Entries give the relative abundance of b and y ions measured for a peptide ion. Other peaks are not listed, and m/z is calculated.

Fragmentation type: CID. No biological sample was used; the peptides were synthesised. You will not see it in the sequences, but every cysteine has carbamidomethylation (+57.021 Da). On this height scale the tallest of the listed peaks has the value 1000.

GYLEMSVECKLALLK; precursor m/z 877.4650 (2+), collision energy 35
260.197=98 "y2"
334.176=90 "b3"
373.281=207 "y3"
423.267=10 "y7++"
444.318=215 "y4"
463.219=135 "b4"
537.323=27 "y9++"
557.402=188 "y5"
580.839=82 "y10++"
594.259=83 "b5"
599.268=28 "b10++"
646.359=391 "y11++"
655.810=93 "b11++"
681.291=98 "b6"
685.497=138 "y6"
691.328=211 "b12++"
710.881=508 "y12++"
747.870=239 "b13++"
767.423=735 "y13++"
780.360=104 "b7"
804.412=113 "b14++"
845.528=656 "y7"
848.954=103 "y14++"
909.402=58 "b8"
974.570=1000 "y8"
1069.433=66 "b9"
1073.639=544 "y9"
1160.671=982 "y10"
1197.528=107 "b10"
1291.711=530 "y11"
1310.612=247 "b11"
1381.649=360 "b12"
1420.754=234 "y12"
1494.733=439 "b13"
1533.838=19 "y13"
1607.817=242 "b14"

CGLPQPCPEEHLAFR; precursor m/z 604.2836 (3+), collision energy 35
175.119=3 "y1"
197.116=1 "y3++"
218.059=26 "b2"
322.187=5 "y2"
331.143=213 "b3"
393.224=8 "y3"
428.196=5 "b4"
451.230=1 "y7++"
499.756=14 "y8++"
506.309=4 "y4"
556.255=35 "b5"
579.772=4 "y9++"
628.298=219 "y10++"
643.367=3 "y5"
653.271=5 "b11++"
653.308=5 "b6"
692.327=8 "y11++"
709.813=2 "b12++"
740.854=1000 "y12++"
745.332=2 "b13++"
772.410=3 "y6"
797.396=28 "y13++"
813.338=6 "b7"
818.866=10 "b14++"
825.906=5 "y14++"
901.453=1 "y7"
910.391=2 "b8"
998.505=17 "y8"
1039.434=1 "b9"
1158.536=1 "y9"
1168.476=2 "b10"
1255.589=29 "y10"

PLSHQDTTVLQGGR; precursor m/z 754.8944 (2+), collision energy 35
211.144=2 "b2"
232.140=7 "y2"
289.162=108 "y3"
298.176=29 "b3"
390.188=9 "b7++"
416.238=2 "y8++"
417.220=175 "y4"
435.235=101 "b4"
473.751=3 "y9++"
490.246=4 "b9++"
530.305=363 "y5"
537.781=16 "y10++"
563.294=152 "b5"
606.310=600 "y11++"
629.373=135 "y6"
639.328=17 "b12++"
649.826=1000 "y12++"
667.839=5 "b13++"
678.321=282 "b6"
706.368=187 "y13++"
730.421=217 "y7"
779.368=58 "b7"
831.468=470 "y8"
880.416=65 "b8"
946.495=678 "y9"
979.484=158 "b9"
1074.554=764 "y10"
1092.568=131 "b10"
1211.613=106 "y11"
1220.627=148 "b11"
1277.648=18 "b12"
1298.645=112 "y12"
1334.670=20 "b13"
1411.729=5 "y13"

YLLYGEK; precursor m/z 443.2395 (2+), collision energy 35
147.113=4 "y1"
248.624=2 "y4++"
276.155=4 "y2"
277.155=375 "b2"
305.166=3 "y5++"
333.177=47 "y3"
361.708=3 "y6++"
390.239=55 "b3"
496.240=155 "y4"
553.302=12 "b4"
609.324=1000 "y5"
610.324=238 "b5"
722.408=63 "y6"
739.366=9 "b6"

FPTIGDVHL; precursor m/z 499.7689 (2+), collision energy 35
242.132=4 "y4++"
245.128=228 "b2"
269.161=71 "y2"
270.642=2 "y5++"
327.184=88 "y6++"
346.176=93 "b3"
368.229=742 "y3"
377.708=74 "y7++"
426.235=856 "y8++"
434.222=1000 "b8++"
459.260=75 "b4"
483.256=52 "y4"
516.282=8 "b5"
540.278=537 "y5"
631.309=374 "b6"
653.362=198 "y6"
730.377=71 "b7"
754.409=495 "y7"
851.462=49 "y8"
867.436=97 "b8"

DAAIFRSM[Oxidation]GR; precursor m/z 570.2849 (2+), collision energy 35
175.119=8 "y1"
187.071=36 "b2"
232.140=9 "y2"
258.108=67 "b3"
371.193=21 "b4"
379.176=2 "y3"
385.192=18 "y6++"
441.734=14 "y7++"
466.208=29 "y4"
477.253=12 "y8++"
512.771=1000 "y9++"
518.261=10 "b5"
622.309=1 "y5"
674.362=36 "b6"
761.394=9 "b7"
769.377=6 "y6"
882.461=1 "y7"
908.429=14 "b8"
953.499=2 "y8"
965.451=18 "b9"

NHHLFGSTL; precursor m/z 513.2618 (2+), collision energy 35
233.150=248 "y2"
252.109=125 "b2"
320.182=32 "y3"
325.164=17 "b5++"
353.675=98 "b6++"
377.203=32 "y4"
389.168=67 "b3"
397.191=144 "b7++"
447.714=1000 "b8++"
456.240=173 "y8++"
502.252=243 "b4"
524.271=131 "y5"
637.356=43 "y6"
649.320=409 "b5"
706.342=219 "b6"
774.414=121 "y7"
793.374=177 "b7"
894.422=211 "b8"
911.473=20 "y8"

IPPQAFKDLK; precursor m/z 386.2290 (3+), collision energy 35
147.113=22 "y1"
211.144=200 "b2"
260.197=583 "y2"
308.197=17 "b3"
375.224=13 "y3"
391.732=1 "b7++"
425.245=6 "y7++"
436.255=6 "b4"
449.245=601 "b8++"
473.771=1000 "y8++"
503.319=5 "y4"
505.787=6 "b9++"
507.293=8 "b5"
522.298=741 "y9++"
650.387=2 "y5"
654.361=5 "b6"
721.424=6 "y6"
782.456=2 "b7"
849.483=1 "y7"
897.483=1 "b8"
946.536=1 "y8"

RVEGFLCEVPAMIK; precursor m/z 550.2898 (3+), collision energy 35
193.113=5 "b3++"
196.122=2 "y3++"
256.177=16 "b2"
260.197=64 "y2"
280.167=166 "y5++"
295.158=21 "b5++"
329.701=73 "y6++"
351.700=160 "b6++"
385.219=104 "b3"
391.237=36 "y3"
431.716=691 "b7++"
442.241=35 "b4"
462.274=53 "y4"
474.238=416 "y8++"
496.237=507 "b8++"
530.780=424 "y9++"
559.327=1000 "y5"
589.309=329 "b5"
594.298=54 "b10++"
604.314=25 "y10++"
629.816=46 "b11++"
632.825=35 "y11++"
658.396=423 "y6"
695.336=978 "b12++"
697.346=35 "y12++"
702.393=545 "b6"
746.881=22 "y13++"
751.878=366 "b13++"
787.438=522 "y7"
862.424=130 "b7"
947.469=144 "y8"
991.467=127 "b8"
1060.553=2 "y9"
1090.535=46 "b9"
1207.621=2 "y10"
1389.665=2 "b12"

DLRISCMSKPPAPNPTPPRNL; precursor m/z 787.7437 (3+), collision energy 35
229.118=3 "b2"
246.145=2 "y2"
250.153=1 "y4++"
293.171=1 "b5++"
298.679=9 "y5++"
349.203=30 "y6++"
373.187=2 "b6++"
385.219=23 "b3"
397.730=9 "y7++"
402.246=6 "y3"
482.223=13 "b8++"
498.303=12 "b4"
499.299=18 "y4"
503.277=48 "y9++"
538.796=15 "y10++"
546.270=4 "b9++"
585.336=35 "b5"
587.322=22 "y11++"
594.797=52 "b10++"
596.352=139 "y5"
635.849=1000 "y12++"
643.323=12 "b11++"
678.842=141 "b12++"
697.399=25 "y6"
727.368=53 "b13++"
745.366=37 "b6"
794.452=149 "y7"
808.932=4 "y15++"
876.407=61 "b7"
888.948=6 "y16++"
908.495=23 "y8"
932.464=32 "y17++"
963.439=96 "b8"
980.493=61 "b18++"
989.006=25 "y18++"
1005.548=321 "y9"
1058.543=10 "b19++"
1076.585=35 "y10"
1091.534=336 "b9"
1115.565=4 "b20++"
1123.599=2 "y20++"
1173.637=80 "y11"
1188.586=4 "b10"
1270.690=94 "y12"
1285.639=4 "b11"
1356.676=32 "b12"
1398.785=1 "y13"
1453.729=1 "b13"
1485.817=1 "y14"
1567.772=1 "b14"
1616.858=1 "y15"